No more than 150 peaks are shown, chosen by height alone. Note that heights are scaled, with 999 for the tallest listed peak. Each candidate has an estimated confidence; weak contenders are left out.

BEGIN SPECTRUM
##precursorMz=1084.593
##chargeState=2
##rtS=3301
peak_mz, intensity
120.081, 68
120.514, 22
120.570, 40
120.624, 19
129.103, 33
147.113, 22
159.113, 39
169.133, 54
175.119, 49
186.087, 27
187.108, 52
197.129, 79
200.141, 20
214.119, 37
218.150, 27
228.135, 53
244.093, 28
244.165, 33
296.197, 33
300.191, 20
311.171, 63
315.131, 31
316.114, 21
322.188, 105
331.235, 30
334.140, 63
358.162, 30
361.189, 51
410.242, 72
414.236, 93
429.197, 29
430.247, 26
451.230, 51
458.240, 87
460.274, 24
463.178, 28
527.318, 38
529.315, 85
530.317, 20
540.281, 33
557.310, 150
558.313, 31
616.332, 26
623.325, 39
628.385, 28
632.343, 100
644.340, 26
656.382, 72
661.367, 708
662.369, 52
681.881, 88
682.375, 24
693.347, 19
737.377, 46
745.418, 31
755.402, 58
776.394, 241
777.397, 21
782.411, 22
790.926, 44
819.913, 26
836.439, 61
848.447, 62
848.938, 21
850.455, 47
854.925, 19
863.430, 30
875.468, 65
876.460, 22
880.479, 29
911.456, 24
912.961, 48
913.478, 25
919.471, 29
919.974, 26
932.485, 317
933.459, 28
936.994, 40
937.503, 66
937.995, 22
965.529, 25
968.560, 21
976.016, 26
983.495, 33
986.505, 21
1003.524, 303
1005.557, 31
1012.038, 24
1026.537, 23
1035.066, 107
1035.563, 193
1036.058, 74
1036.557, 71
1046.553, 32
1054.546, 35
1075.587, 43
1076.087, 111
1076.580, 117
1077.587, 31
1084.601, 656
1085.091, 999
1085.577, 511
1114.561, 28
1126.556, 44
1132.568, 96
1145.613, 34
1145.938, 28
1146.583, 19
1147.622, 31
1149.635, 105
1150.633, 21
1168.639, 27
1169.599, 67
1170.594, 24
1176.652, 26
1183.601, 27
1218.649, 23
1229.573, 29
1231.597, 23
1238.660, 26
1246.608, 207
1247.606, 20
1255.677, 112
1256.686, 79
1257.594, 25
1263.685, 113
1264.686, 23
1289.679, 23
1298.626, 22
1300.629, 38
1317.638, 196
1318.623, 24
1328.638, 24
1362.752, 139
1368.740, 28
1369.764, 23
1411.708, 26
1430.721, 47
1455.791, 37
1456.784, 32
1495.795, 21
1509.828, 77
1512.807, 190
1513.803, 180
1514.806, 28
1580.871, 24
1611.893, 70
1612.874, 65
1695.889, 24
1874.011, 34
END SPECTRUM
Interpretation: VPVNFVGSISYFLREELAK [secure]
PTMs: none; Molecular formula: C102H158N24O28; Calculated monoisotopic mass: 2167.1677 Da; Cleavages seen: 16 of 18; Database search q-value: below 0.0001; Species: Cellulophaga lytica; Observed mass: 2167.171 Da; Order not fixed by the main ion series: F12-L13, R14-E15
Assigned peaks: 147.113 y1, 218.150 y2, 331.235 y3, 460.274 y4, 745.418 y6, 1005.557 y8, 1168.639 y9, 1255.677 y10, 1368.740 y11, 1455.791 y12, 1512.807 y13, 1611.893 y14, 936.994 y16^2, 1035.066 y18^2, 197.129 b2, 296.197 b3, 410.242 b4, 557.310 b5, 656.382 b6, 919.471 b16^2, 976.016 b17^2, 129.103 y1-18, 200.141 y2-18, 1238.660 y10-17, 1495.795 y13-17, 1026.537 y18-17^2, 540.281 b5-17, 782.411 b8-18, 1145.613 b11-18, 1146.583 b11-17, 169.133 a2, 529.315 a5, 628.385 a6, 1075.587 prec-18^2, 1076.087 prec-17^2, 311.171 int. PVN, 361.189 int. VNF, 458.240 int. PVNF, 120.081 Imm-F, 530.317 a5 isotope, 558.313 b5 isotope, 919.974 b16^2 isotope, 937.503 y16^2 isotope, 1035.563 y18^2 isotope, 1036.058 y18^2 2nd isotope, 1076.580 prec-17^2 isotope, 1256.686 y10 isotope, 1456.784 y12 isotope, 1513.803 y13 isotope, 1514.806 y13 2nd isotope
Likely interfering peptide: SVINIPHGFAINVFADELANEAGVDPLEFR (3+, m/z 1085.55): 175.119 y1, 187.108 b2, 300.191 b3, 322.188 y2, 414.236 b4, 451.230 y3, 527.318 b5, 661.367 y5, 776.394 y6, 875.468 y7, 932.485 y8, 1003.524 y9, 1036.557 b10, 1132.568 y10, 1149.635 b11, 1246.608 y11, 1263.685 b12, 1317.638 y12, 1362.752 b13, 1430.721 y13, 1509.828 b14, 1695.889 b16

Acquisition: The study's record names Cellulophaga lytica and Pseudosulfitobacter pseudonitzschiae. Digestion was done with trypsin. Instrument and fragmentation method: Orbitrap Exploris 480, HCD.